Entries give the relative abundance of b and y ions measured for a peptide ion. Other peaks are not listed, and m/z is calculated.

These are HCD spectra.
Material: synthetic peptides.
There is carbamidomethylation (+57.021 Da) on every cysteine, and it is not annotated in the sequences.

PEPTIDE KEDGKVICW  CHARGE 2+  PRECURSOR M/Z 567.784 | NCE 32
205.097	26	y1
258.145	7	b2
329.182	2	b6++
365.128	100	y2
373.172	15	b3
385.724	7	b7++
430.193	14	b4
465.739	14	b8++
478.212	7	y3
558.288	31	b5
657.357	26	b6
705.375	3	y5
762.397	15	y6
770.441	36	b7
877.424	30	y7
930.471	15	b8
1006.466	28	y8

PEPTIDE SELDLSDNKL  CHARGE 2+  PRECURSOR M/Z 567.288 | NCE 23
132.102	6	y1
217.082	100	b2
260.197	4	y2
330.166	21	b3
374.240	9	y3
445.193	29	b4
459.251	19	y8++
489.267	12	y4
501.741	5	b9++
523.772	2	y9++
558.277	31	b5
576.299	51	y5
645.309	5	b6
689.383	31	y6
760.336	3	b7
804.410	60	y7
874.379	2	b8
917.494	75	y8
1002.474	5	b9

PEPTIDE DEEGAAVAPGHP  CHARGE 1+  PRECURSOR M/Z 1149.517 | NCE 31
253.130	11	y2
310.151	15	y3
407.204	100	y4
478.241	28	y5
502.178	10	b5
573.215	20	b6
577.309	8	y6
648.346	7	y7
672.284	13	b7
743.321	11	b8
1034.454	26	b11